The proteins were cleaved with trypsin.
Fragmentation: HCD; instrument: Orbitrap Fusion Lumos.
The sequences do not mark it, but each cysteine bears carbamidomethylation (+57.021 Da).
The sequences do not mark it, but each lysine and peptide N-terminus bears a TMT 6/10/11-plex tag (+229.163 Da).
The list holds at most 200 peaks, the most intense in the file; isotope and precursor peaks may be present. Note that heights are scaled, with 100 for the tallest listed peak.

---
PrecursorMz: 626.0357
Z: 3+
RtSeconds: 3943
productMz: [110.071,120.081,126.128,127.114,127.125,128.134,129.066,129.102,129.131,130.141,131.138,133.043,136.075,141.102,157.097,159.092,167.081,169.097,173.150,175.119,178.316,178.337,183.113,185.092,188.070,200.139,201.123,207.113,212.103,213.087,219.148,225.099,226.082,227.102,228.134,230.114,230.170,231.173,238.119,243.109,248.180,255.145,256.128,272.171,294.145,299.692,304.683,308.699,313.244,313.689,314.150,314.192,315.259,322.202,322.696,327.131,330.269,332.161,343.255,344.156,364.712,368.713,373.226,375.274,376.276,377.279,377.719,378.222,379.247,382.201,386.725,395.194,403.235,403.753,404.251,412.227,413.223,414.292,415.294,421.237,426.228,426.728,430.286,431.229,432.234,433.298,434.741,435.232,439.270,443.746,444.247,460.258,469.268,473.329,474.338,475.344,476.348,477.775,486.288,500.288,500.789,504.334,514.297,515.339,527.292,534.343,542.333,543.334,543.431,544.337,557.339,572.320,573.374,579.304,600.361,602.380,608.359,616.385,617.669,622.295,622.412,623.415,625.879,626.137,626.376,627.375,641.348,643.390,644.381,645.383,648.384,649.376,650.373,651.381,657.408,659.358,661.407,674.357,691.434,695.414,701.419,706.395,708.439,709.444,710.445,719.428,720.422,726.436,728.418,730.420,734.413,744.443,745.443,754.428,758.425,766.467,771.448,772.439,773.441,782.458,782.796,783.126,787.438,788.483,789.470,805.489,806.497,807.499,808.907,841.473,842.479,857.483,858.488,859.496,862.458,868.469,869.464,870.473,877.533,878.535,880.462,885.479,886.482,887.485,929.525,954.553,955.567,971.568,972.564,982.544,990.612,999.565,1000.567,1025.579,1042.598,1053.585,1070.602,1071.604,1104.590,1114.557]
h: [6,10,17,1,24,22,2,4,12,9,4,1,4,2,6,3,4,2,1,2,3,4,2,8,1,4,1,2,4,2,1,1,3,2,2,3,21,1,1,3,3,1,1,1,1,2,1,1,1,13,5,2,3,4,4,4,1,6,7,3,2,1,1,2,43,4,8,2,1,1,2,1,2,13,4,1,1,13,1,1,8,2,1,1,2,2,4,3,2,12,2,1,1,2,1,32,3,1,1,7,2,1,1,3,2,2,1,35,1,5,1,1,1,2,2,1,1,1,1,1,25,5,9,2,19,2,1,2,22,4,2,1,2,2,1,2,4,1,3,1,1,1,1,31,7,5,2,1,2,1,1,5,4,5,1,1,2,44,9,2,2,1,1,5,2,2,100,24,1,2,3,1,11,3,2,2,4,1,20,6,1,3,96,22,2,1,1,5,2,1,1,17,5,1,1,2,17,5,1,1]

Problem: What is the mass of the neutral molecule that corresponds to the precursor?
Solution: In daltons, 1875.085, from (m/z − 1.00728) × 3.

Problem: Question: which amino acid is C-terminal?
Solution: That is lysine (K).

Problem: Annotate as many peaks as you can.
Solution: 376.276 -> y1 +K; 475.344 -> y2 +V; 622.412 -> y3 +F; 709.444 -> y4 +S; 806.497 -> y5 +P; 403.753 -> y5++; 877.533 -> y6 +A; 439.270 -> y6++; 990.612 -> y7 +I; 343.255 -> b1 +L; 414.292 -> b2 +A; 543.334 -> b3 +E; 644.381 -> b4 +T; 772.439 -> b5 +Q; 886.482 -> b6 +N; 999.565 -> b7 +I; 1070.602 -> b8 +A; 691.434 -> y4-H2O; 788.483 -> y5-H2O; 789.470 -> y5-NH3; 758.425 -> y12-H2O++; 754.428 -> b5-H2O; 868.469 -> b6-H2O; 869.464 -> b6-NH3; 982.544 -> b7-NH3; 1053.585 -> b8-NH3; 315.259 -> a1; 515.339 -> a3; 616.385 -> a4; 744.443 -> a5; 858.488 -> a6; 971.568 -> a7; 141.102 -> internal-AP-CO; 157.097 -> internal-PS-CO; 167.081 -> internal-PS-H2O; 169.097 -> internal-AP; 185.092 -> internal-PS; 200.139 -> internal-NI-CO; 212.103 -> internal-TQ-H2O; 228.134 -> internal-NI; 230.114 -> internal-TQ; 238.119 -> internal-APS-H2O; 243.109 -> internal-QN; 256.128 -> internal-APS; 314.150 -> internal-PSF-H2O; 332.161 -> internal-PSF; 344.156 -> internal-TQN; 431.229 -> internal-PSFV; 120.081 -> F immonium; 230.170 -> cleaved tag; 126.128 -> reporter; 127.125 -> reporter; 128.134 -> reporter; 129.131 -> reporter; 130.141 -> reporter; 131.138 -> reporter; 231.173 -> cleaved tag M+1; 377.279 -> y1 M+1; 404.251 -> y5++ M+1; 415.294 -> b2 M+1; 476.348 -> y2 M+1; 544.337 -> b3 M+1; 623.415 -> y3 M+1; 645.383 -> b4 M+1; 710.445 -> y4 M+1; 745.443 -> a5 M+1; 773.441 -> b5 M+1; 807.499 -> y5 M+1; 859.496 -> a6 M+1; 870.473 -> b6-NH3 M+1; 878.535 -> y6 M+1; 887.485 -> b6 M+1; 972.564 -> a7 M+1; 1000.567 -> b7 M+1; 1071.604 -> b8 M+1

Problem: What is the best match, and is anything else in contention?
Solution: {"LAETQNIAPSFVK": 0.99}

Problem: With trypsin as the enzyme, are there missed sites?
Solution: None.

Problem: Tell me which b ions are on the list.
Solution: b1, b2, b3, b4, b5, b6, b7 and b8.

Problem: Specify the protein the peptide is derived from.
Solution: ATP-dependent zinc metalloprotease YME1L1 (YME1L1, Q96TA2), residues 225 to 237.

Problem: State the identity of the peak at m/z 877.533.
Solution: That's y6 at m/z 877.533, in other words the last 6 residues (APSFVK), charge 1+.